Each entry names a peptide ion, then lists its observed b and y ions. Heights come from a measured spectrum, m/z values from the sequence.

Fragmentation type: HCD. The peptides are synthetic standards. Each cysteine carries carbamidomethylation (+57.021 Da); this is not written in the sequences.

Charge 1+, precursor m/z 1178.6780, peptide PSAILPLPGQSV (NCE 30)
185.092 1 b2
256.129 13 b3
333.177 2 y3
369.213 35 b4
390.198 1 y4
482.297 24 b5
487.251 100 y5
579.350 28 b6
600.335 3 y6
692.434 21 b7
697.388 42 y7
789.487 2 b8
810.472 11 y8
846.508 1 b9
974.567 3 b10
1061.599 2 b11

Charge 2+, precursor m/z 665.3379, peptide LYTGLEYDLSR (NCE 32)
175.119 9 y1
262.151 7 y2
277.155 34 b2
375.235 27 y3
378.202 6 b3
435.224 4 b4
448.230 2 y7++
490.262 13 y4
527.264 2 y9++
653.325 43 y5
782.368 54 y6
895.452 17 y7
952.473 54 y8
1053.521 100 y9
1216.584 9 y10

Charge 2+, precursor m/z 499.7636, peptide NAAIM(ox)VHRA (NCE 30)
186.087 100 b2
246.156 29 y2
257.124 92 b3
315.163 15 y5++
370.208 14 b4
371.705 34 y6++
377.189 3 b7++
383.215 41 y3
407.224 65 y7++
442.742 34 y8++
455.240 8 b8++
482.283 45 y4
517.244 6 b5
629.319 85 y5
742.403 70 y6
813.440 75 y7

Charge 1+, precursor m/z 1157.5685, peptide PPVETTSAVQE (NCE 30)
276.119 4 y2
294.181 36 b3
423.224 65 b4
524.271 31 b5
625.319 23 b6
712.351 23 b7
783.388 66 b8
882.457 100 b9
1010.515 26 b10

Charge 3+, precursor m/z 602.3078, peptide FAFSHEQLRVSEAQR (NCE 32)
175.119 6 y1
219.113 27 b2
366.181 3 b3
374.215 8 y3
423.233 2 y7++
479.775 4 y8++
543.804 14 y9++
558.783 1 b9++
590.289 5 y5
608.326 35 y10++
676.855 49 y11++
689.358 4 y6
719.315 1 b6
720.371 84 y12++
751.873 1 b13++
793.905 100 y13++
829.424 27 y14++

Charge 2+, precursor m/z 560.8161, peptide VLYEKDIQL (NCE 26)
132.102 11 y1
213.160 53 b2
260.160 6 y2
376.223 3 b3
454.740 6 y7++
495.269 6 b8++
505.266 2 b4
511.282 2 y8++
616.366 9 y5
745.409 16 y6
748.388 6 b6
861.472 15 b7
908.472 100 y7
989.530 11 b8
1021.556 11 y8

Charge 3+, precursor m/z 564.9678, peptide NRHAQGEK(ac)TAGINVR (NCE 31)
175.119 8 y1
204.609 2 b3++
240.127 3 b4++
271.151 11 b2
274.187 1 y2
304.157 20 b5++
315.190 2 y6++
332.667 14 b6++
388.230 12 y3
397.189 20 b7++
408.210 19 b3
450.767 8 y8++
479.247 27 b4
482.241 55 b8++
501.314 8 y4
532.765 18 b9++
558.336 80 y5
568.284 9 b10++
596.794 7 b11++
607.306 31 b5
607.828 1 y11++
629.373 91 y6
664.327 9 b6
711.876 4 y13++
730.421 100 y7
793.370 37 b7
900.526 29 y8
963.476 7 b8
1029.569 5 y9
1086.590 18 y10

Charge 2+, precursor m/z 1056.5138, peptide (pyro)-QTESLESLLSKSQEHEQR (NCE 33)
175.119 19 y1
213.087 9 b2
303.178 43 y2
342.130 22 b3
429.162 73 b4
432.220 19 y3
542.246 45 b5
564.773 12 y9++
569.279 44 y4
621.315 13 y10++
671.288 37 b6
677.857 9 y11++
698.322 18 y5
721.373 25 y12++
758.320 18 b7
785.895 10 y13++
826.380 20 y6
842.437 7 y14++
871.404 3 b8
885.953 9 y15++
913.412 77 y7
950.474 2 y16++
984.488 3 b9
1041.507 39 y8
1071.520 1 b10
1128.539 100 y9
1241.623 64 y10
1286.647 3 b12
1354.707 20 y11
1414.706 1 b13
1441.739 37 y12
1543.749 2 b14
1570.782 21 y13
1680.807 2 b15
1683.866 2 y14
1809.850 3 b16
1937.909 2 b17

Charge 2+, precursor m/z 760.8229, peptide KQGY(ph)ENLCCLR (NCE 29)
175.119 27 y1
257.161 16 b2
288.203 7 y2
448.234 13 y3
608.264 29 y4
686.255 6 b5
696.775 28 y10++
721.348 27 y5
800.297 5 b6
835.391 25 y6
913.382 16 b7
964.434 16 y7
1207.464 5 y8
1264.485 100 y9
1346.527 5 b10

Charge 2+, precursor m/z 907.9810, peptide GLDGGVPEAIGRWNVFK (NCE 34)
147.113 12 y1
171.113 4 b2
286.140 4 b3
294.181 19 y2
343.161 2 b4
393.250 2 y3
400.183 7 b5
499.251 7 b6
545.811 2 y9++
658.859 32 y11++
765.415 7 y14++
822.928 4 y15++
849.473 2 y6
906.494 16 y7
1019.578 7 y8
1090.616 14 y9
1122.590 3 b12
1219.658 5 y10
1316.711 100 y11
1422.712 3 b14
1472.801 3 y13
1644.849 2 y15

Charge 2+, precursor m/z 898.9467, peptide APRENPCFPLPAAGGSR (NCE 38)
169.097 33 b2
175.119 52 y1
262.151 5 y2
325.198 33 b3
376.194 19 y4
447.231 14 y5
454.241 14 b4
486.721 10 b8++
568.284 38 b5
615.321 76 y7
728.405 5 y8
814.902 19 y15++
825.458 100 y9
863.428 14 y16++
972.436 38 b8
1132.557 19 y11
1182.572 43 b10
1229.609 100 y12
1343.652 29 y13
1472.695 19 y14

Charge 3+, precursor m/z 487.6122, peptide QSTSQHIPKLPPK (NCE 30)
147.113 23 y1
216.098 11 b2
244.166 26 y2
317.146 2 b3
335.151 9 b6++
340.229 30 y6++
341.218 98 y3
391.693 2 b7++
396.771 6 y7++
454.302 10 y4
465.300 7 y8++
572.846 18 y10++
623.369 18 y11++
666.885 14 y12++
669.295 8 b6
679.450 100 y6
782.379 2 b7
792.534 9 y7

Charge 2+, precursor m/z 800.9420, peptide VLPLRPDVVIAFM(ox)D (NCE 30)
213.160 14 b2
281.080 100 y2
310.213 1 b3
428.149 45 y3
445.777 14 b8++
495.311 11 b9++
499.186 14 y4
551.853 16 b10++
579.398 9 b5
587.371 10 b11++
612.270 8 y5
694.866 2 y12++
791.477 14 b7
890.546 30 b8
989.614 42 b9
1102.698 46 b10
1173.735 52 b11
1178.587 1 y10
1291.672 1 y11
1320.804 25 b12
1388.724 14 y12

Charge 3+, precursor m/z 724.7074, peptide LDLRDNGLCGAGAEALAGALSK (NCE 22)
147.113 3 y1
234.145 15 y2
347.229 14 y3
392.701 3 b7++
418.266 3 y4
430.248 3 y9++
465.766 4 y10++
475.287 57 y5
494.277 3 y11++
529.258 16 b9++
546.325 59 y6
557.769 18 b10++
593.288 44 b11++
621.798 39 b12++
638.322 37 y14++
657.317 46 b13++
659.409 50 y7
721.838 59 b14++
730.446 64 y8
757.357 51 b15++
784.395 8 b7
813.899 26 b16++
849.417 29 b17++
859.488 70 y9
877.928 11 b18++
897.479 33 b8
913.447 21 b19++
930.525 19 y10
969.989 4 b20++
972.502 4 y20++
987.547 100 y11
1057.510 18 b9
1114.531 3 b10
1115.605 34 y13
1185.568 15 b11
1242.590 9 b12
1275.636 10 y14